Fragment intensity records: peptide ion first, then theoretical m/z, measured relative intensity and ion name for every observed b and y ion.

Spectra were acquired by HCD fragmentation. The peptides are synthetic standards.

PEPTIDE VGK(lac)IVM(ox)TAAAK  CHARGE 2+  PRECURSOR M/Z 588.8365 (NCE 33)
MZ = 147.113, int = 34, id = y1
MZ = 157.097, int = 13, id = b2
MZ = 218.150, int = 7, id = y2
MZ = 357.213, int = 100, id = b3
MZ = 470.297, int = 11, id = b4
MZ = 608.307, int = 33, id = y6
MZ = 707.376, int = 86, id = y7
MZ = 820.460, int = 86, id = y8
MZ = 1020.576, int = 31, id = y9

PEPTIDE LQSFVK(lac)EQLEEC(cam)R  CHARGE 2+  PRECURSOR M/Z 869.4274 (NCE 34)
MZ = 175.119, int = 100, id = y1
MZ = 242.150, int = 79, id = b2
MZ = 329.182, int = 28, id = b3
MZ = 388.221, int = 28, id = b6²⁺
MZ = 706.319, int = 40, id = y5

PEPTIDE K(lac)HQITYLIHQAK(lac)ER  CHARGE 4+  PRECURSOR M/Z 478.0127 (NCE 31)
MZ = 175.119, int = 10, id = y1
MZ = 233.624, int = 2, id = b3²⁺
MZ = 252.642, int = 1, id = y3²⁺
MZ = 288.161, int = 1, id = y4²⁺
MZ = 304.162, int = 4, id = y2
MZ = 338.182, int = 19, id = b2
MZ = 340.690, int = 12, id = b5²⁺
MZ = 356.205, int = 1, id = y8³⁺
MZ = 357.206, int = 2, id = b8³⁺
MZ = 410.559, int = 2, id = y9³⁺
MZ = 420.720, int = 34, id = y6²⁺
MZ = 422.222, int = 1, id = b6²⁺
MZ = 466.241, int = 36, id = b3
MZ = 469.258, int = 9, id = b11³⁺
MZ = 477.262, int = 100, id = y7²⁺
MZ = 478.764, int = 3, id = b7²⁺
MZ = 504.278, int = 3, id = y3
MZ = 533.804, int = 15, id = y8²⁺
MZ = 535.306, int = 1, id = b8²⁺
MZ = 575.315, int = 14, id = y4
MZ = 579.325, int = 16, id = b4
MZ = 603.835, int = 1, id = b9²⁺
MZ = 615.336, int = 26, id = y9²⁺
MZ = 665.859, int = 7, id = y10²⁺
MZ = 667.864, int = 1, id = b10²⁺
MZ = 680.373, int = 3, id = b5
MZ = 703.373, int = 18, id = y5
MZ = 703.383, int = 18, id = b11²⁺
MZ = 722.401, int = 1, id = y11²⁺
MZ = 840.432, int = 14, id = y6
MZ = 843.436, int = 1, id = b6
MZ = 953.516, int = 4, id = y7
MZ = 1066.600, int = 1, id = y8
MZ = 1069.604, int = 1, id = b8